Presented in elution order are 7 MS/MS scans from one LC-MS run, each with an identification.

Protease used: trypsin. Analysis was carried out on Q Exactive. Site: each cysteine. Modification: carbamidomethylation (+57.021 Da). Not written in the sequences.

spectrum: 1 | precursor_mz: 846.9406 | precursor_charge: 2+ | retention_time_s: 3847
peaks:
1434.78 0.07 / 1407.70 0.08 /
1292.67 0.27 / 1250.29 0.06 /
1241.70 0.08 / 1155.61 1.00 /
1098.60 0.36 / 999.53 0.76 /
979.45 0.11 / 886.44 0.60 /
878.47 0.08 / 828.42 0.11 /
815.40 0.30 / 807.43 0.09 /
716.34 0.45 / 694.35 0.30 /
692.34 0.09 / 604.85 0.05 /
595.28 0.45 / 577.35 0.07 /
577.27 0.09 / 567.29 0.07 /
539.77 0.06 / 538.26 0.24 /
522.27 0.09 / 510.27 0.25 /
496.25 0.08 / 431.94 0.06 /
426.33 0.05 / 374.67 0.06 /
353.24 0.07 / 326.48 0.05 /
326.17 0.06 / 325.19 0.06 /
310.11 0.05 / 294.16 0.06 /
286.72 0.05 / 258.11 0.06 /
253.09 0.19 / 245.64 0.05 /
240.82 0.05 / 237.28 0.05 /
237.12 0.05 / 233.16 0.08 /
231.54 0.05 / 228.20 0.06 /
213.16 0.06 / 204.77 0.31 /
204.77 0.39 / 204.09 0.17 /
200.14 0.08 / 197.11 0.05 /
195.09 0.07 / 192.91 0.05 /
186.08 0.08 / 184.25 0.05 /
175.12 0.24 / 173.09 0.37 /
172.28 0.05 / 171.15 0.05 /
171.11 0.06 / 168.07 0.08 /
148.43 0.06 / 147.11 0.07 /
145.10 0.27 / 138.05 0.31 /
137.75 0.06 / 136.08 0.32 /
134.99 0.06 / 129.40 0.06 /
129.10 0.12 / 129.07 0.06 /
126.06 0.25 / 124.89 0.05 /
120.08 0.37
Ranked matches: {"TALDHGVLAVGYGTYR": "very strong, 99%"}
Explained intensity: 61% | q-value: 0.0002 | Precursor neutral mass: 1691.867 Da
Peak labels: 136.08 imm(Y), 145.10 a_2, 171.11 int. AV, 173.09 b_2, 175.12 y_1, 195.09 int. HG, 213.16 int. VL, 253.09 int. DH, 294.16 int. HGV, 310.11 int. DHG, 496.25 y_4, 510.27 a_5, 538.26 b_5, 567.29 a_6, 577.27 b_6-H2O, 595.28 b_6, 694.35 b_7, 716.34 y_6, 807.43 b_8, 815.40 y_7, 878.47 b_9, 886.44 y_8, 999.53 y_9, 1098.60 y_10, 1155.61 y_11, 1292.67 y_12, 1407.70 y_13

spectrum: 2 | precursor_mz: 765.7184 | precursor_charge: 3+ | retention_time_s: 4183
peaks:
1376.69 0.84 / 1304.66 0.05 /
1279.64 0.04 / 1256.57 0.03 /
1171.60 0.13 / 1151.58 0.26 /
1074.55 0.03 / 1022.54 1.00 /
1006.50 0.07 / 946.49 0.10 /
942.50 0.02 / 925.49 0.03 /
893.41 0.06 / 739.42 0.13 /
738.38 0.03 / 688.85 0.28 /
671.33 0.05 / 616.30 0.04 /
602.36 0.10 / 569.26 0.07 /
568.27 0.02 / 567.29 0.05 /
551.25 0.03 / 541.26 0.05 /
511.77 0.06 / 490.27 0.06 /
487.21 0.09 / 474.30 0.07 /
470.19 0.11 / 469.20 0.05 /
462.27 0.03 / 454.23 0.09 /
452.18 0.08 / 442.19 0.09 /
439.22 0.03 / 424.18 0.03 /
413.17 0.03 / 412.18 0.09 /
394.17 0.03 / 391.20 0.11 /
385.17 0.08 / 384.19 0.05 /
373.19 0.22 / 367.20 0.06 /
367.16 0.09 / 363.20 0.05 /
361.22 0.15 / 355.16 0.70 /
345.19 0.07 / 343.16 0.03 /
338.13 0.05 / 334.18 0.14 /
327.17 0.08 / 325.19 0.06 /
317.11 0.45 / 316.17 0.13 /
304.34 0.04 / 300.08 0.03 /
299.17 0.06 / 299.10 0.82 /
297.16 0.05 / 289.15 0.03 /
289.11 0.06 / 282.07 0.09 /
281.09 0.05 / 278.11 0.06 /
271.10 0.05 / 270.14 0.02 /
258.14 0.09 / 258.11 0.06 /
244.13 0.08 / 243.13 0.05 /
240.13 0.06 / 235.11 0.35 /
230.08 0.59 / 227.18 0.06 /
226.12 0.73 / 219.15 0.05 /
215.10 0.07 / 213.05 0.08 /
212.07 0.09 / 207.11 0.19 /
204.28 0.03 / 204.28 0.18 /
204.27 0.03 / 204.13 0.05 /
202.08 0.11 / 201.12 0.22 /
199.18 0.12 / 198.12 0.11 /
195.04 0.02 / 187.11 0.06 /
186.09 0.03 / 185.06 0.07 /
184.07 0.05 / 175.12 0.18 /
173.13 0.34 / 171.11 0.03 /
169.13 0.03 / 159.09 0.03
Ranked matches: {"DNSLGVSFVPQEPGEHQISVR": "very strong, 99%"}
Explained intensity: 76% | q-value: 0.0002 | Precursor neutral mass: 2294.133 Da
Peak labels: 171.11 int. LG, 173.13 int. SL-CO, 175.12 y_1, 187.11 int. VS, 198.12 int. PQ-CO, 201.12 int. SL, 202.08 a_2, 207.11 int. SF-CO, 212.07 b_2-H2O, 213.05 b_2-NH3, 226.12 int. PQ, 230.08 b_2, 235.11 int. SF, 240.13 int. SLG-H2O, 244.13 int. GVS, 258.11 int. QE, 258.14 int. SLG, 289.11 a_3, 299.10 b_3-H2O, 300.08 b_3-NH3, 316.17 int. VSF-H2O, 317.11 b_3, 325.19 int. VPQ, 334.18 int. VSF, 355.16 int. PQE, 361.22 y_3, 391.20 int. GVSF, 412.18 b_4-H2O, 413.17 b_4-NH3, 454.23 int. VPQE, 469.20 b_5-H2O, 470.19 b_5-NH3, 474.30 y_4, 487.21 b_5, 511.77 y_9++, 567.29 y_10-H2O++, 568.27 b_6-H2O, 569.26 b_6-NH3, 602.36 y_5, 688.85 y_12++, 738.38 y_13++, 739.42 y_6, 925.49 y_8, 1022.54 y_9, 1151.58 y_10, 1279.64 y_11, 1376.69 y_12

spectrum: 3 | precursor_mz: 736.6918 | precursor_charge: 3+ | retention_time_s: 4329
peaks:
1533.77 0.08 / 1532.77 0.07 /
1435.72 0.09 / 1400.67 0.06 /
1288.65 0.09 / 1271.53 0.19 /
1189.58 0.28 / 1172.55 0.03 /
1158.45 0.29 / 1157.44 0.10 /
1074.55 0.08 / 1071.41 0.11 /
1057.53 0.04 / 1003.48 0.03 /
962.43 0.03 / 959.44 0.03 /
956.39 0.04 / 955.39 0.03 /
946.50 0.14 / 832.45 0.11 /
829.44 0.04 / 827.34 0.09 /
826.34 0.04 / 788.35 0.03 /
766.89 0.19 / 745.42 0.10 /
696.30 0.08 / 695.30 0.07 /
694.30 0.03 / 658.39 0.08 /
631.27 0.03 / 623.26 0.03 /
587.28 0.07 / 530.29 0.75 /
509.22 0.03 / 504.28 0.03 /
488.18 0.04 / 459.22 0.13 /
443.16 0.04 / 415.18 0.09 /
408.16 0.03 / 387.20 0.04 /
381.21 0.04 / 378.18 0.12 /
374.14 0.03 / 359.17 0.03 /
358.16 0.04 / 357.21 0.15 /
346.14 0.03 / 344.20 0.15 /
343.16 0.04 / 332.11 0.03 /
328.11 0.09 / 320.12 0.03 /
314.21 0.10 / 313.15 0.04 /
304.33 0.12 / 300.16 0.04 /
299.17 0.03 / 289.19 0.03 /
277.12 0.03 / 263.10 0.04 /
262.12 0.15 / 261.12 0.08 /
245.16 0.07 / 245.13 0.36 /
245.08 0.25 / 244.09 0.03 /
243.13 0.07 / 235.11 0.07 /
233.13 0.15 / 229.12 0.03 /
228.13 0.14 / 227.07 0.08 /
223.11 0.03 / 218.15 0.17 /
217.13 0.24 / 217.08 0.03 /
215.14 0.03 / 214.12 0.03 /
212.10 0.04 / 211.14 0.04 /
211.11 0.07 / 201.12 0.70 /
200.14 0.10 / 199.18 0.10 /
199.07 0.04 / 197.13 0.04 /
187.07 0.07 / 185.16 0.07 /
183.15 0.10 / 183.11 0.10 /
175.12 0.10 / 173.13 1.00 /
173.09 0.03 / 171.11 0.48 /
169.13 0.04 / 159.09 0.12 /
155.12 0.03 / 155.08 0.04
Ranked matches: {"GIEDFNPFVDQNSSKPGSAAK": "very strong, 99%"}
Explained intensity: 40% | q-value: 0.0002 | Precursor neutral mass: 2207.054 Da
Peak labels: 171.11 b_2, 200.14 y_2-H2O, 201.12 y_2-NH3, 218.15 y_2, 289.19 y_3, 300.16 b_3, 313.15 int. PGSA, 343.16 int. VDQ, 344.20 int. PFV, 358.16 int. IED, 359.17 int. FNP, 415.18 b_4, 459.22 int. PFVD, 530.29 y_6, 587.28 int. PFVDQ, 658.39 y_7, 745.42 y_8, 766.89 y_15++, 832.45 y_9, 946.50 y_10, 1057.53 y_11-NH3, 1074.55 y_11, 1172.55 y_12-NH3, 1189.58 y_12, 1288.65 y_13, 1435.72 y_14, 1532.77 y_15, 1533.77 y_15 isotope
Probable second peptide in the scan: SILSDEMANMCAK, 2+, precursor 735.33. Ions: 314.21 b_3, 378.18 y_3, 509.22 y_4, 623.26 y_5, 694.30 y_6

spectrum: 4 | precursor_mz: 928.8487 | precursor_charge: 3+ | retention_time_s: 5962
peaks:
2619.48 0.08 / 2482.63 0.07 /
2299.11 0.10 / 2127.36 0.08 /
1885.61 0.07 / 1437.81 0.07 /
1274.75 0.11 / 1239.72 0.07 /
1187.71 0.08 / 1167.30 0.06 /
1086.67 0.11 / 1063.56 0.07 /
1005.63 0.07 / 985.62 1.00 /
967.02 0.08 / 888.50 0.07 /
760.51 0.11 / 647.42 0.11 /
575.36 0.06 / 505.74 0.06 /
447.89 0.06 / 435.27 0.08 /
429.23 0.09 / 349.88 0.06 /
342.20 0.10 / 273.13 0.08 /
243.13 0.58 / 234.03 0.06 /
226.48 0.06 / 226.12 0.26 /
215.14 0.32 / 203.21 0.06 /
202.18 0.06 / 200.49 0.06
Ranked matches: {"LEVSPTGTHVAAIAYSTTPQIVLLFR": "strong, 90%"}
Explained intensity: 68% | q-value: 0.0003 | Precursor neutral mass: 2783.524 Da
Peak labels: 215.14 a_2, 226.12 int. PQ, 243.13 b_2, 342.20 b_3, 429.23 b_4, 435.27 y_3, 647.42 y_5, 760.51 y_6, 985.62 y_8, 1086.67 y_9, 1187.71 y_10, 1274.75 y_11, 1437.81 y_12

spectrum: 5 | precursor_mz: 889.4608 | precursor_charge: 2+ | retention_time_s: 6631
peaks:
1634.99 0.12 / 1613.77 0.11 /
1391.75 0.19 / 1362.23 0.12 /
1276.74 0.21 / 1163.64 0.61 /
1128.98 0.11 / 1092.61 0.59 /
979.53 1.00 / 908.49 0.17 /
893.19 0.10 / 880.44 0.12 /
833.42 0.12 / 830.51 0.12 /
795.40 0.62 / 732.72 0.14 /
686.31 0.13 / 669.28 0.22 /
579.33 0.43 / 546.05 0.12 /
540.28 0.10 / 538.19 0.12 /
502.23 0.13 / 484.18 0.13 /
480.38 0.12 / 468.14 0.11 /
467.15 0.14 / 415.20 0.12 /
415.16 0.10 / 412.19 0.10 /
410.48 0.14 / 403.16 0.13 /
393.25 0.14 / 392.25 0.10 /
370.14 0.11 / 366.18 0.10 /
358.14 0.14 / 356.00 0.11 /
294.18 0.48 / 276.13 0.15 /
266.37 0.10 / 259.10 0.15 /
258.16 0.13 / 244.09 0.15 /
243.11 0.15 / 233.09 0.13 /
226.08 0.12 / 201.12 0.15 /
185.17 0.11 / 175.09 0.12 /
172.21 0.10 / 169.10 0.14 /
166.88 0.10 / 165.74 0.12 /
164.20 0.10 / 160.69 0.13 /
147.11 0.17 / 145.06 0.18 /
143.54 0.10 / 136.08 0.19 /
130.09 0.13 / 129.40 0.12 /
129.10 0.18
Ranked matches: {"SGNQDLAIALSEWVFK": "very strong, 99%"}
Explained intensity: 62% | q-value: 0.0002 | Precursor neutral mass: 1776.907 Da
Peak labels: 129.10 y_1-H2O, 130.09 y_1-NH3, 145.06 b_2, 147.11 y_1, 201.12 int. LS, 243.11 int. NQ, 244.09 int. QD, 259.10 b_3, 294.18 y_2, 358.14 int. NQD, 370.14 b_4-NH3, 393.25 y_3, 403.16 int. SEW, 415.16 int. GNQD, 415.20 int. EWV, 484.18 b_5-H2O, 502.23 int. SEWV, 579.33 y_4, 669.28 b_7-NH3, 686.31 b_7, 795.40 y_6, 908.49 y_7, 979.53 y_8, 1092.61 y_9, 1163.64 y_10, 1276.74 y_11, 1391.75 y_12

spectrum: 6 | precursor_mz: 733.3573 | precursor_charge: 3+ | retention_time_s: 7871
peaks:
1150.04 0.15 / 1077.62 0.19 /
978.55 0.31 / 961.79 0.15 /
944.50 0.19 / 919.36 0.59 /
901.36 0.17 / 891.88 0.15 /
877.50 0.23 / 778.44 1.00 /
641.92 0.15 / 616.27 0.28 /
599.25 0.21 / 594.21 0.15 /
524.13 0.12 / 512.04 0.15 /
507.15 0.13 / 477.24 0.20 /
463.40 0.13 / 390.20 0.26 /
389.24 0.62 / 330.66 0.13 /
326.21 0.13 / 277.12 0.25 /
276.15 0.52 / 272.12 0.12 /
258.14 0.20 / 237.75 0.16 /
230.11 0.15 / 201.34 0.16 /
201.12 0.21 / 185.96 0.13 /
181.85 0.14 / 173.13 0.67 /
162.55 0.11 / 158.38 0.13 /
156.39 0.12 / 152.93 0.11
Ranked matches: {"QELNMMGDMAVTVFEILEK": "strong, 90%"}
Explained intensity: 68% | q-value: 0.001 | Precursor neutral mass: 2197.050 Da
Peak labels: 173.13 int. VT-CO, 201.12 int. VT, 230.11 a_2, 258.14 y_2-H2O, 276.15 y_2, 277.12 int. FE, 389.24 y_3, 390.20 int. FEI, 477.24 int. TVFE, 599.25 b_5-NH3, 616.27 b_5, 778.44 y_6, 877.50 y_7, 901.36 b_8-H2O, 919.36 b_8, 978.55 y_8, 1077.62 y_9

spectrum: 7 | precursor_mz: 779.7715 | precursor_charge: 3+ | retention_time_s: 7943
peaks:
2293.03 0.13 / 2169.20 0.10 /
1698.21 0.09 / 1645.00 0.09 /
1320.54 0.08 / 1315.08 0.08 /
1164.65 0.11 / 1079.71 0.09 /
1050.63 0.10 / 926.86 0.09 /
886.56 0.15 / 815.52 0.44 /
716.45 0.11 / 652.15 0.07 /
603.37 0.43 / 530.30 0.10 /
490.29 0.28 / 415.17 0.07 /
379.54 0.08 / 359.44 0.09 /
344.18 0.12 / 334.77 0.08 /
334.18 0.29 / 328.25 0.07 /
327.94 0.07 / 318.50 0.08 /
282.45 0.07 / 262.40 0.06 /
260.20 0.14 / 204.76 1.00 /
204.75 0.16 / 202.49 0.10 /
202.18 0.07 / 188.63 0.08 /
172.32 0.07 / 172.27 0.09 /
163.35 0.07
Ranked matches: {"IGYLTIEQALADYAVLLTELK": "strong, 90%"}
Explained intensity: 40% | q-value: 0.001 | Precursor neutral mass: 2336.293 Da
Peak labels: 260.20 y_2, 334.18 b_3, 344.18 int. TIE, 490.29 y_4, 530.30 b_5-H2O, 603.37 y_5, 716.45 y_6, 815.52 y_7, 886.56 y_8, 1164.65 y_10